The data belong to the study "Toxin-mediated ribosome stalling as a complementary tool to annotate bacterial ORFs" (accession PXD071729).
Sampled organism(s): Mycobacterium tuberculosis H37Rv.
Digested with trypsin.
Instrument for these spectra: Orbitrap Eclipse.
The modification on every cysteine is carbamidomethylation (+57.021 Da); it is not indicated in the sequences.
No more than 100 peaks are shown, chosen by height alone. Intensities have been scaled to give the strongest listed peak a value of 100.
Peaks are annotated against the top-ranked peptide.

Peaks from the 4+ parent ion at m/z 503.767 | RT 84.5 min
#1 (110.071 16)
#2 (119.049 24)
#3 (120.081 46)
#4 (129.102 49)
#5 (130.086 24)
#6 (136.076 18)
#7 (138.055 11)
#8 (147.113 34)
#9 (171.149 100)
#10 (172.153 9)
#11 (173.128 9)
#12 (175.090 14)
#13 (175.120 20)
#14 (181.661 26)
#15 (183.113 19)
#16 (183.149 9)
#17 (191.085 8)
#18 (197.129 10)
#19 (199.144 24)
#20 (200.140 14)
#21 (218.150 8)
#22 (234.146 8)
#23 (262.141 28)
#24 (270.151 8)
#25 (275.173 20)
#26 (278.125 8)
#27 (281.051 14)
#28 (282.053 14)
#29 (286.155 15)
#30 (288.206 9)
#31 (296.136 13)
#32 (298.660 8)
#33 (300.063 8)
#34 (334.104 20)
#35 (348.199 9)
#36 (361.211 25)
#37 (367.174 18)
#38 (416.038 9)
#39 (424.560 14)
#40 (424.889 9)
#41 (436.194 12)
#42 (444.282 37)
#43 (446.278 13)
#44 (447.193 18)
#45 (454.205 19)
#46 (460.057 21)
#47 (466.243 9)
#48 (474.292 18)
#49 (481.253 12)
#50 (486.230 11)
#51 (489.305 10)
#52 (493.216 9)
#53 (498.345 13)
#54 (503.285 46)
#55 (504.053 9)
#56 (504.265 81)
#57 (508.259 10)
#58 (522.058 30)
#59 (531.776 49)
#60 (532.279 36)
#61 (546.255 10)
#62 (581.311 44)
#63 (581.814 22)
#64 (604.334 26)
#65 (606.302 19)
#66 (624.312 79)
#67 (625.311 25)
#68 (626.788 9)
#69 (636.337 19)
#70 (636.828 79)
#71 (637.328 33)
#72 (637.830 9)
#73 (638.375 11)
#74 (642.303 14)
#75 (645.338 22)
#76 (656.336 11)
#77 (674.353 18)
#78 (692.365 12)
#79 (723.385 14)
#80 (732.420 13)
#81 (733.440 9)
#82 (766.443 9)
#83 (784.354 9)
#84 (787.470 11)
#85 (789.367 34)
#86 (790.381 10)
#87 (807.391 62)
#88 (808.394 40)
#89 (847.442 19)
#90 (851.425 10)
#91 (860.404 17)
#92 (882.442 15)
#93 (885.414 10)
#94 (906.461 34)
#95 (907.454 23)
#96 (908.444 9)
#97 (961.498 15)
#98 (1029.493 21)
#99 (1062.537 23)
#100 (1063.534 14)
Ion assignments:
y1 +K 147.11
y2 +A 218.15
y3 +G 275.17
y5 +TL 489.31
y6 +D 604.33
y7 +K 732.42
y8 +D 847.44
y9 +N 961.50
y9++ 481.25
y10 +T 1062.54
y10++ 531.78
y11++ +V 581.31
y12++ +Q 645.34
b3 +ASH 296.14
b4 +A 367.17
b5 +S 454.21
b7 +LG 624.31
b8 +V 723.39
y1-H2O 129.10
y1-NH3 130.09
y2-H2O 200.14
y12-H2O++ 636.34
y12-NH3++ 636.83
b3-H2O 278.13
b5-H2O 436.19
b7-H2O 606.30
immonium H 110.07
y10++ isotope 532.28
y11++ isotope 581.81
b7 isotope 625.31
y12-NH3++ isotope 637.33
y12-NH3++ 2nd isotope 637.83
y10 isotope 1063.53
Plausible peptides:
#1 ASHASLGVQVTNDKDTLGAK 99%
Mods: none; Chemical formula: C84H142N26O31; Monoisotopic mass: 2011.0334 Da; Explained intensity: 39%; Cleavages seen: 15 of 19; Source protein: Serine protease PepD (pepD, O53896); Position in protein: 374-393; Protein's organism: Mycobacterium tuberculosis; Measured neutral mass: 2011.039 Da